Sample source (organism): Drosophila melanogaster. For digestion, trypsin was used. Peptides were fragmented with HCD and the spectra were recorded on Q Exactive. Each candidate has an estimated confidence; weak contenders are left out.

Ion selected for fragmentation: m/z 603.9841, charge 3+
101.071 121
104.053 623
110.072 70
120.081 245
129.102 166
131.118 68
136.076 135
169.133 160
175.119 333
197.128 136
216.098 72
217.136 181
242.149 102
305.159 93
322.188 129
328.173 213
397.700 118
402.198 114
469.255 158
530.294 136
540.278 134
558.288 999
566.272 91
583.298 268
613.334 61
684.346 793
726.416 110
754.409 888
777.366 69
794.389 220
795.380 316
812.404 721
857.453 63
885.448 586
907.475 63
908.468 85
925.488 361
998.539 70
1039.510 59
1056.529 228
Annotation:
| m/z | ion |
|---|---|
| 175.12 | y1 |
| 322.19 | y2 |
| 469.26 | y3 |
| 583.30 | y4 |
| 684.35 | y5 |
| 812.40 | y6 |
| 925.49 | y7 |
| 1056.53 | y8 |
| 402.20 | b4 |
| 558.29 | b6 |
| 328.17 | b7(2+) |
| 754.41 | b8 |
| 885.45 | b9 |
| 998.54 | b10 |
| 305.16 | y2-17 |
| 566.27 | y4-17 |
| 794.39 | y6-18 |
| 795.38 | y6-17 |
| 397.70 | y6-18(2+) |
| 907.48 | y7-18 |
| 908.47 | y7-17 |
| 1039.51 | y8-17 |
| 540.28 | b6-18 |
| 530.29 | a6 |
| 726.42 | a8 |
| 857.45 | a9 |
| 169.13 | internal-VP-28 |
| 197.13 | internal-VP |
| 216.10 | internal-TN |
| 242.15 | internal-LQ |
| 101.07 | imm. Q |
| 104.05 | imm. M |
| 120.08 | imm. F |
Likeliest peptide: KGTDGVPVMLQTNFFR (confident)
Modifications: none
Theoretical neutral mass: 1808.9243 Da
Precursor mass error: +3.4 ppm
Explained intensity: 92%
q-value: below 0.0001
Protein match: Protein piwi (piwi, Q9VKM1)
Protein positions: 90-105
Species: Drosophila melanogaster
Residues the ladder does not order: K1-D4, G5-V6